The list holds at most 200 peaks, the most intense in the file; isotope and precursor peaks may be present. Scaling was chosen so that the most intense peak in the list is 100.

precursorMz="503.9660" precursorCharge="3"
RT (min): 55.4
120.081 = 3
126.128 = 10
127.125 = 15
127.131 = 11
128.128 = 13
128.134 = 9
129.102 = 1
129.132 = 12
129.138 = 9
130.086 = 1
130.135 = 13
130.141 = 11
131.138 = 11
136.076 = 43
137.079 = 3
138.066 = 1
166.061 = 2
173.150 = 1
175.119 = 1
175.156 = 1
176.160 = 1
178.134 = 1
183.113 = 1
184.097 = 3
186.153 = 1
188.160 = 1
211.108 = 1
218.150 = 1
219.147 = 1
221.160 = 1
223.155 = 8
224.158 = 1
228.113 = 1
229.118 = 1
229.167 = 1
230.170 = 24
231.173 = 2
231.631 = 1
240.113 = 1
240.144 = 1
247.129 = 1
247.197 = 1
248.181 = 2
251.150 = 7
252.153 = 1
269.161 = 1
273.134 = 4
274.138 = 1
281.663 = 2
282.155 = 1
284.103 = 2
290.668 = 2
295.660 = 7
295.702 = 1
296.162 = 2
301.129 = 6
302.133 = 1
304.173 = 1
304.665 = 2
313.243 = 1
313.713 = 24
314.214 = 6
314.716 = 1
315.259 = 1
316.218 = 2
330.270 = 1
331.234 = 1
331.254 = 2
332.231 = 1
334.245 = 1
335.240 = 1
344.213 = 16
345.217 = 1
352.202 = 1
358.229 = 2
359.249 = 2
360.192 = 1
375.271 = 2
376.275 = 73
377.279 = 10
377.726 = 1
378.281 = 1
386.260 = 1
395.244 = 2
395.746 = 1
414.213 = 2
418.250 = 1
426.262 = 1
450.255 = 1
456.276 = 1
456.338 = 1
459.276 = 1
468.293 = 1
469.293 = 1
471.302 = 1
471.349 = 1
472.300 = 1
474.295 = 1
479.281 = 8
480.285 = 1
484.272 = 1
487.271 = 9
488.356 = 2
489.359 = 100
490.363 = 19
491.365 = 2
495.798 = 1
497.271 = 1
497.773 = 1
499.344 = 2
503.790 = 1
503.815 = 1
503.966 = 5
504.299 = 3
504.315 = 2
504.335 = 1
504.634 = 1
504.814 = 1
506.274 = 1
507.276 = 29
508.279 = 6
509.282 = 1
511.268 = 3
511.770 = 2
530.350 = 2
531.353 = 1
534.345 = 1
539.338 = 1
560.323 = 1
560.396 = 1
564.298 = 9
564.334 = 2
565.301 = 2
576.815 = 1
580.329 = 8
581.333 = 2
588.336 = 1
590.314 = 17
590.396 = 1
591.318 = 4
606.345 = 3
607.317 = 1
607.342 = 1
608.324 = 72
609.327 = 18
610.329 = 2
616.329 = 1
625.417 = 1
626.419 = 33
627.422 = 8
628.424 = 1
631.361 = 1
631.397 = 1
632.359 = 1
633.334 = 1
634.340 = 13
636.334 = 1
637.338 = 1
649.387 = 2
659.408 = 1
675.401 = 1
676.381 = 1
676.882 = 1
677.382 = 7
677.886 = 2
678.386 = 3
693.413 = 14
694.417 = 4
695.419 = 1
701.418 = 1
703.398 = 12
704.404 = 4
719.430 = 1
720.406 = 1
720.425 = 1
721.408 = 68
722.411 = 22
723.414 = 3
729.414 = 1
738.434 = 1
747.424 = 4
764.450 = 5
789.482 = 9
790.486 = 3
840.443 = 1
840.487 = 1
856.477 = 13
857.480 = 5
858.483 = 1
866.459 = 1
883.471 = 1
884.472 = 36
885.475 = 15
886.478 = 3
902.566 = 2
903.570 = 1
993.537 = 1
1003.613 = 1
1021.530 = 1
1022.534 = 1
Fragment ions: 376.275 (y1) | 489.359 (y2) | 626.419 (y3) | 313.713 (y3++) | 789.482 (y4) | 395.244 (y4++) | 902.566 (y5) | 1003.613 (y6) | 344.213 (b1) | 507.276 (b2) | 608.324 (b3) | 721.408 (b4) | 884.472 (b5) | 1021.530 (b6) | 511.268 (b6++) | 359.249 (y1-NH3) | 471.349 (y2-H2O) | 590.314 (b3-H2O) | 703.398 (b4-H2O) | 866.459 (b5-H2O) | 316.218 (a1) | 479.281 (a2) | 580.329 (a3) | 693.413 (a4) | 856.477 (a5) | 993.537 (a6) | 503.966 (precursor+++) | 223.155 (HL-CO internal) | 251.150 (HL internal) | 273.134 (YH-CO internal) | 301.129 (YH internal) | 414.213 (LYH internal) | 136.076 (immonium Y) | 230.170 (whole tag) | 126.128 (tag reporter) | 127.125 (tag reporter) | 127.131 (tag reporter) | 128.128 (tag reporter) | 128.134 (tag reporter) | 129.132 (tag reporter) | 129.138 (tag reporter) | 130.135 (tag reporter) | 130.141 (tag reporter) | 131.138 (tag reporter) | 137.079 (immonium Y isotope) | 224.158 (HL-CO internal isotope) | 231.173 (whole tag isotope) | 252.153 (HL internal isotope) | 274.138 (YH-CO internal isotope) | 302.133 (YH internal isotope) | 314.214 (y3++ isotope) | 314.716 (y3++ 2nd isotope) | 345.217 (b1 isotope) | 377.279 (y1 isotope) | 378.281 (y1 2nd isotope) | 395.746 (y4++ isotope) | 480.285 (a2 isotope) | 490.363 (y2 isotope) | 491.365 (y2 2nd isotope) | 504.299 (precursor+++ isotope) | 504.634 (precursor+++ 2nd isotope) | 508.279 (b2 isotope) | 509.282 (b2 2nd isotope) | 511.770 (b6++ isotope) | 581.333 (a3 isotope) | 591.318 (b3-H2O isotope) | 609.327 (b3 isotope) | 610.329 (b3 2nd isotope) | 627.422 (y3 isotope) | 628.424 (y3 2nd isotope) | 694.417 (a4 isotope) | 695.419 (a4 2nd isotope) | 704.404 (b4-H2O isotope) | 722.411 (b4 isotope) | 723.414 (b4 2nd isotope) | 790.486 (y4 isotope) | 857.480 (a5 isotope) | 858.483 (a5 2nd isotope) | 885.475 (b5 isotope) | 886.478 (b5 2nd isotope) | 903.570 (y5 isotope) | 1022.534 (b6 isotope)
Top candidate: (tmt)-NYTLYHLK(tmt) [99%]
Molecular formula: C66[13C]8H114N14[15N]2O17; Theoretical neutral mass: 1508.8757 Da; Backbone bonds with an ion: 7 of 7; From protein: LD15586p (l(2)k09913, Q7K274); Residues: 280-287; Species: Drosophila melanogaster; Neutral mass: 1508.876 Da; Residues the ladder does not order: none

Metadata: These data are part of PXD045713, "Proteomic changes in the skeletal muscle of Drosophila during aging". The material is from Drosophila melanogaster. Sample details: run type: fraction series; strain: w1118; material: thorax (skeletal muscle), male; mixed conditions: age 1 week and 8 weeks; fraction: 7. The protease here was trypsin. Acquired on Orbitrap Fusion with HCD.